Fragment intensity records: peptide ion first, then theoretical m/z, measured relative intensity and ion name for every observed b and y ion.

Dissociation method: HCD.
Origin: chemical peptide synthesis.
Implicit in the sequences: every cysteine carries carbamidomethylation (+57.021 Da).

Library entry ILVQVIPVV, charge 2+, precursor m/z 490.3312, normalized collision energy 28
- 118.086;0.62 = y1
- 217.155;0.15 = y2
- 227.175;0.26 = b2
- 314.207;0.69 = y3
- 326.244;0.12 = b3
- 454.302;0.27 = b4
- 553.371;1.00 = b5
- 666.455;0.95 = b6

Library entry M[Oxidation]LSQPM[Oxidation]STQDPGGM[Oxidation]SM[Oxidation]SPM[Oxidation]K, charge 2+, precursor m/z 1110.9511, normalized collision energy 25
- 261.127;0.09 = b2
- 348.159;0.05 = b3
- 391.201;0.07 = y3
- 476.217;0.18 = b4
- 478.233;0.06 = y4
- 712.300;0.05 = y6
- 873.346;0.79 = y16^2
- 937.375;0.08 = y17^2
- 980.891;0.24 = y18^2
- 1070.432;1.00 = y10
- 1151.471;0.43 = b10
- 1185.458;0.19 = y11
- 1745.685;0.34 = y16

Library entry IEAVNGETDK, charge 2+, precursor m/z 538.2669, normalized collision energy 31
- 147.113;0.21 = y1
- 243.134;0.66 = b2
- 262.140;0.03 = y2
- 314.171;0.27 = b3
- 363.187;0.10 = y3
- 417.204;0.03 = y8^2
- 492.230;0.05 = y4
- 549.251;0.20 = y5
- 584.304;0.03 = b6
- 663.294;0.46 = y6
- 762.363;0.27 = y7
- 833.400;1.00 = y8
- 962.443;0.24 = y9

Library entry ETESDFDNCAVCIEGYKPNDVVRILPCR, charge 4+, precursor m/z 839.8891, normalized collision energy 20
- 175.119;0.02 = y1
- 231.098;0.16 = b2
- 360.140;0.10 = b3
- 447.172;0.07 = b4
- 506.808;0.09 = y8^2
- 562.199;0.13 = b5
- 562.975;0.07 = y14^3
- 605.989;0.04 = y15^3
- 643.684;0.04 = y16^3
- 669.869;0.08 = y11^2
- 697.028;0.31 = y17^3
- 709.268;0.06 = b6
- 730.050;0.14 = y18^3
- 733.917;0.03 = y12^2
- 753.729;0.27 = y19^3
- 807.073;0.32 = y20^3
- 824.294;0.04 = b7
- 843.959;0.09 = y14^2
- 845.087;0.54 = y21^3
- 883.430;1.00 = y22^3
- 908.480;0.10 = y15^2
- 932.452;0.67 = y23^3
- 965.022;0.03 = y16^2
- 970.795;0.49 = y24^3
- 999.805;0.47 = y25^3
- 1042.820;0.21 = y26^3
- 1045.038;0.09 = y17^2
- 1094.572;0.02 = y18^2
- 1268.474;0.01 = b11

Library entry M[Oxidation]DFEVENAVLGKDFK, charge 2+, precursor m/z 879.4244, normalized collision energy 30
- 147.113;0.16 = y1
- 263.070;1.00 = b2
- 294.181;0.64 = y2
- 409.208;0.34 = y3
- 410.138;0.97 = b3
- 537.303;0.16 = y4
- 539.181;0.73 = b4
- 560.803;0.03 = y10^2
- 594.325;0.79 = y5
- 638.249;0.20 = b5
- 674.859;0.05 = y12^2
- 707.409;0.76 = y6
- 732.837;0.02 = b13^2
- 748.393;0.27 = y13^2
- 767.292;0.08 = b6
- 805.907;0.04 = y14^2
- 806.477;0.36 = y7
- 877.514;0.26 = y8
- 881.335;0.03 = b7
- 952.372;0.16 = b8
- 991.557;0.50 = y9
- 1051.440;0.06 = b9
- 1120.600;0.82 = y10
- 1164.524;0.02 = b10
- 1219.668;0.57 = y11
- 1348.711;0.34 = y12
- 1464.667;0.09 = b13
- 1495.779;0.12 = y13
- 1610.806;0.04 = y14

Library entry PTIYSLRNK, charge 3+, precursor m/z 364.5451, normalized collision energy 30
- 147.113;0.05 = y1
- 199.108;0.20 = b2
- 209.132;0.01 = y3^2
- 261.156;0.03 = y2
- 265.674;0.01 = y4^2
- 309.190;0.05 = y5^2
- 312.192;0.06 = b3
- 390.722;0.46 = y6^2
- 416.240;0.02 = b7^2
- 417.257;0.09 = y3
- 447.264;0.31 = y7^2
- 473.261;0.02 = b8^2
- 475.255;0.03 = b4
- 497.788;0.41 = y8^2
- 530.341;0.13 = y4
- 562.287;0.01 = b5
- 617.373;0.54 = y5
- 780.436;1.00 = y6
- 893.520;0.02 = y7

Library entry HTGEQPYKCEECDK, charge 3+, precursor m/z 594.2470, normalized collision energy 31
- 147.113;0.20 = y1
- 239.114;0.38 = b2
- 262.140;0.17 = y2
- 277.122;0.10 = b5^2
- 325.648;0.05 = b6^2
- 420.647;0.07 = y6^2
- 422.170;0.19 = y3
- 425.178;0.21 = b4
- 484.694;0.18 = y7^2
- 551.213;0.17 = y4
- 553.237;0.85 = b5
- 614.752;0.44 = y9^2
- 615.764;0.07 = b10^2
- 650.289;0.03 = b6
- 678.782;0.07 = y10^2
- 680.256;0.21 = y5
- 743.303;0.02 = y11^2
- 771.814;0.62 = y12^2
- 813.353;0.33 = b7
- 817.814;0.21 = b13^2
- 822.337;1.00 = y13^2
- 840.286;0.92 = y6
- 941.448;0.06 = b8
- 968.381;0.54 = y7
- 1131.445;0.11 = y8
- 1228.497;0.27 = y9
- 1230.521;0.03 = b10

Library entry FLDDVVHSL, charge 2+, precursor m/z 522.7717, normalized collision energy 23
- 110.071;0.01 = immonium H
- 132.102;0.01 = y1
- 219.134;0.03 = y2
- 261.160;0.35 = b2
- 356.193;0.10 = y3
- 376.187;0.07 = b3
- 413.708;0.01 = b7^2
- 449.237;0.03 = y8^2
- 455.261;0.08 = y4
- 457.224;0.02 = b8^2
- 491.214;0.03 = b4
- 554.330;0.05 = y5
- 590.282;0.02 = b5
- 669.357;0.11 = y6
- 689.350;0.01 = b6
- 784.384;1.00 = y7
- 826.409;0.02 = b7
- 897.468;0.14 = y8
- 913.441;0.01 = b8

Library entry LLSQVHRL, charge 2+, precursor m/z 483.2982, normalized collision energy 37
- 132.102;0.01 = y1
- 227.175;0.15 = b2
- 288.203;0.12 = y2
- 314.207;0.01 = b3
- 326.698;0.01 = y5^2
- 370.214;0.08 = y6^2
- 417.751;0.01 = b7^2
- 425.262;0.26 = y3
- 426.756;0.01 = y7^2
- 524.330;0.28 = y4
- 652.389;0.15 = y5
- 739.421;1.00 = y6
- 834.494;0.02 = b7
- 852.505;0.17 = y7

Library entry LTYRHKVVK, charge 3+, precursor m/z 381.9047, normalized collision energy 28
- 147.113;0.30 = y1
- 246.181;0.24 = y2
- 345.250;0.11 = y3
- 400.232;0.11 = b6^2
- 449.767;0.14 = b7^2
- 465.288;0.52 = y7^2
- 515.811;1.00 = y8^2

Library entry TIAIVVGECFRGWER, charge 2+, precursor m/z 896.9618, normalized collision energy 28
- 175.119;1.00 = y1
- 215.139;0.30 = b2
- 286.176;0.57 = b3
- 399.260;0.34 = b4
- 498.329;0.38 = b5
- 505.735;0.42 = y7^2
- 547.262;0.39 = y4
- 754.377;0.26 = y12^2
- 789.896;0.36 = y13^2
- 1010.463;0.18 = y7
- 1196.527;0.17 = y9
- 1246.661;0.28 = b11
- 1295.595;0.18 = y10
- 1618.805;0.87 = b14

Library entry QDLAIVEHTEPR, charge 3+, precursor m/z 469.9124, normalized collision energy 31
- 175.119;0.31 = y1
- 244.093;0.59 = b2
- 272.172;1.00 = y2
- 320.164;0.79 = y5^2
- 384.685;0.35 = y6^2
- 401.214;0.11 = y3
- 434.220;0.74 = y7^2
- 490.762;0.80 = y8^2
- 502.262;0.77 = y4
- 526.280;0.61 = y9^2
- 582.822;0.18 = y10^2
- 639.321;0.67 = y5
- 640.336;0.35 = y11^2
- 768.363;0.75 = y6
- 867.432;0.49 = y7

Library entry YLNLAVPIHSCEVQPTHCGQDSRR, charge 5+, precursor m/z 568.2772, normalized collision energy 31
- 175.119;0.05 = y1
- 209.630;0.18 = y3^2
- 277.155;0.28 = b2
- 339.154;0.02 = y8^3
- 359.683;0.01 = y6^2
- 391.198;0.21 = b3
- 405.188;0.08 = y10^3
- 418.252;0.05 = y3
- 439.698;0.03 = y7^2
- 504.282;0.03 = b4
- 508.228;0.08 = y8^2
- 558.752;0.03 = y9^2
- 575.319;0.02 = b5
- 577.255;0.01 = y14^3
- 606.265;0.02 = y15^3
- 607.278;0.60 = y10^2
- 651.952;0.45 = y16^3
- 671.307;0.08 = y11^2
- 689.646;0.04 = y17^3
- 720.842;0.04 = y12^2
- 721.997;1.00 = y18^3
- 755.020;0.22 = y19^3
- 778.699;0.12 = y20^3
- 785.363;0.03 = y13^2
- 816.394;0.02 = y21^3
- 865.378;0.05 = y14^2
- 908.894;0.19 = y15^2
- 977.424;0.10 = y16^2
- 1033.966;0.02 = y17^2
- 1082.492;0.08 = y18^2